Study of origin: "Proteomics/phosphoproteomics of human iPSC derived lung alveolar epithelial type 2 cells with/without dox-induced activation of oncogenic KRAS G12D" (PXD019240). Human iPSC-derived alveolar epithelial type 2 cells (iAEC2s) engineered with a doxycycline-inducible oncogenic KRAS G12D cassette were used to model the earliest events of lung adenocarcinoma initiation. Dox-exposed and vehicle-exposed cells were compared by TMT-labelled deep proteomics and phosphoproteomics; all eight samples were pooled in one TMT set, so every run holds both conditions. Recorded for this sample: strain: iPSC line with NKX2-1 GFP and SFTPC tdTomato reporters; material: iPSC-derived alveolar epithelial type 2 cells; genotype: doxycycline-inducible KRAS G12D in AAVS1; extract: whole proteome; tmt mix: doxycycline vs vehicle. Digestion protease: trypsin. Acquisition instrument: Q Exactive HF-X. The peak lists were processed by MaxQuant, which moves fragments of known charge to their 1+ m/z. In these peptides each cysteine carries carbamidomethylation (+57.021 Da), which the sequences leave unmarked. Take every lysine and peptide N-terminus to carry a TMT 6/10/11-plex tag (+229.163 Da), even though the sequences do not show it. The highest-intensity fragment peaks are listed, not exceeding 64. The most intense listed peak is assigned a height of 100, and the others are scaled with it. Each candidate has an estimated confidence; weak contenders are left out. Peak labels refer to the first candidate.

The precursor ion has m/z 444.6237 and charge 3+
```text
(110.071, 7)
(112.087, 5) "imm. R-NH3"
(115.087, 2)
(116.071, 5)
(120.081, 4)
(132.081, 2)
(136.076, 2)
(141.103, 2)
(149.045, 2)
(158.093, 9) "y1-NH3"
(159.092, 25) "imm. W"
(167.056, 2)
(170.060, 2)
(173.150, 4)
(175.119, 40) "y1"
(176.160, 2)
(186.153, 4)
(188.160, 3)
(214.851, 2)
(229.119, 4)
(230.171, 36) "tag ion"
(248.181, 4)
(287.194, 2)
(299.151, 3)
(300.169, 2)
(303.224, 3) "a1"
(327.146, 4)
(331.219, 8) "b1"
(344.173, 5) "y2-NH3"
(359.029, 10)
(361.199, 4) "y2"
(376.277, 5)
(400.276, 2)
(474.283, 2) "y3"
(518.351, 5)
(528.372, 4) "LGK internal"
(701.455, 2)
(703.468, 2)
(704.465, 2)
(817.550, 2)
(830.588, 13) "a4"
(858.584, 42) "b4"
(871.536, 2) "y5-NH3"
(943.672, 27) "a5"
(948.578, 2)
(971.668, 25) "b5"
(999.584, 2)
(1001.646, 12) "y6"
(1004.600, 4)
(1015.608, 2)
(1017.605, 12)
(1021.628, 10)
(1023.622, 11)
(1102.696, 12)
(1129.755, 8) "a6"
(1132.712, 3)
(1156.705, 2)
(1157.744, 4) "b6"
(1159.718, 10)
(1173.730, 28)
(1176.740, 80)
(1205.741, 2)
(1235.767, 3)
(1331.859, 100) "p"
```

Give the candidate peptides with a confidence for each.
- TLGKLWR | probable

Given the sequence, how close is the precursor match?
With a calculated m/z of 444.6236, the error comes to +0.1 ppm.

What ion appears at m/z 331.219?
The signal at m/z 331.219 corresponds to b1, namely the first residue (T), charge 1+.

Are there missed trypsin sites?
The sequence shows 1: after K4.